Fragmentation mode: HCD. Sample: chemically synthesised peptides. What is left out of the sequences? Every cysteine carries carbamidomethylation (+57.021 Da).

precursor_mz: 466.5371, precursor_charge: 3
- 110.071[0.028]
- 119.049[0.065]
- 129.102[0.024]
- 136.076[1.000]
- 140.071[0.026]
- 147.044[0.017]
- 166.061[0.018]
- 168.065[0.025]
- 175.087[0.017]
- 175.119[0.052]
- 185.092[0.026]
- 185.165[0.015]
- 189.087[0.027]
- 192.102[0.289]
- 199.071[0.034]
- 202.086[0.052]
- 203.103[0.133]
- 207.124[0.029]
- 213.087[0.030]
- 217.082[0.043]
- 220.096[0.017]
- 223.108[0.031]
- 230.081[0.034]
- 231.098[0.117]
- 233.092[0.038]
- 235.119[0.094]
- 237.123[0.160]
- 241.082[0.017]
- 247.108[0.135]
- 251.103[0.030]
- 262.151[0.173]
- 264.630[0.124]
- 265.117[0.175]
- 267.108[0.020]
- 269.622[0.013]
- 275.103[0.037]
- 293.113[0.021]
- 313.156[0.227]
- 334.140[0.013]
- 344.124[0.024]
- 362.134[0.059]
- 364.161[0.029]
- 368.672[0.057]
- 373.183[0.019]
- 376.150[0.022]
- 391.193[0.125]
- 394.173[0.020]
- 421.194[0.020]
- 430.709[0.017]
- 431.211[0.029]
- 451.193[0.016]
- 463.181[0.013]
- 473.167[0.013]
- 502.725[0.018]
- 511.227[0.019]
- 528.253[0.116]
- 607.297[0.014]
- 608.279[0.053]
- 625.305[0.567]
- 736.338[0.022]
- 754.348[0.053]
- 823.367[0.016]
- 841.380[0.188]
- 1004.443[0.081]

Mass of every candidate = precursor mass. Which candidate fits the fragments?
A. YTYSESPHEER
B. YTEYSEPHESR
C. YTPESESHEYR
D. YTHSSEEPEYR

The answer is B.

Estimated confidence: secure, 99%
Annotation:
110.07 → immonium H
136.08 → immonium Y
175.12 → y1
189.09 → internal SE-CO
199.07 → internal SE-H2O
203.10 → internal TE-CO
207.12 → internal PH-CO
213.09 → internal TE-H2O
217.08 → internal SE
223.11 → internal YS-CO
231.10 → internal TE
233.09 → internal YS-H2O
235.12 → internal PH
237.12 → a2
247.11 → b2-H2O
251.10 → internal YS
262.15 → y2
264.63 → y4++
265.12 → b2
267.11 → internal HE
275.10 → internal EY-H2O
293.11 → internal EY
313.16 → y5++
364.16 → internal EPH
368.67 → y6-H2O++
373.18 → y3-H2O
376.15 → b3-H2O
391.19 → y3
421.19 → y7++
451.19 → internal SEPH
502.73 → y8++
511.23 → y4-NH3
528.25 → y4
607.30 → y5-H2O
608.28 → y5-NH3
625.31 → y5
736.34 → y6-H2O
754.35 → y6
823.37 → y7-H2O
841.38 → y7
1004.44 → y8